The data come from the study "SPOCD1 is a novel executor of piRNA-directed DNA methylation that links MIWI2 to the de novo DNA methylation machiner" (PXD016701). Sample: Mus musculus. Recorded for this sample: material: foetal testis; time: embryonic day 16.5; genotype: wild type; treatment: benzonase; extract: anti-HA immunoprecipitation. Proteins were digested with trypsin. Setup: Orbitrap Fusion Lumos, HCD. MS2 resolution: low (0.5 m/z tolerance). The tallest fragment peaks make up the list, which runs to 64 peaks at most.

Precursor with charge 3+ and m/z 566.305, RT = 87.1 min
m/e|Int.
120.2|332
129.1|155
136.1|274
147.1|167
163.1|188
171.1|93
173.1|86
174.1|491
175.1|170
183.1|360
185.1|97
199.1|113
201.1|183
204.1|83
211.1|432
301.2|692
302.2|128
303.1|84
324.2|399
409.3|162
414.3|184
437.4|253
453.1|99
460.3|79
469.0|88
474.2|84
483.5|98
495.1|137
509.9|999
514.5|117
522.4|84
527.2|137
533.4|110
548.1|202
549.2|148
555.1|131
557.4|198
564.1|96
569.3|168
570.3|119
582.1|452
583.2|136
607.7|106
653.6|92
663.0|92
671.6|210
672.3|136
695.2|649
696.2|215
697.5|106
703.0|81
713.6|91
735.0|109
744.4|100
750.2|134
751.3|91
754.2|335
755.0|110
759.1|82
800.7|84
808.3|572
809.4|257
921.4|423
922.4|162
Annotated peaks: y5 (548.1) | y4-17 (460.3) | y8^2 or b9^2 (453.1) | y9^2 or b10^2 (509.9)
Ranking:
1. VPANPEALLLMASSQR: 90%
Modified residues: none | Chemical formula: C73H125N21O23S | Theoretical neutral mass: 1695.8978 Da | Bonds covered: 1 of 15 | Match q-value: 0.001 | Source protein: Rho GTPase-activating protein 22 (Arhgap22, Q8BL80) | Species: Mus musculus | Measured neutral mass: 1695.893 Da | Order not fixed by the main ion series: V1-M11, A12-R16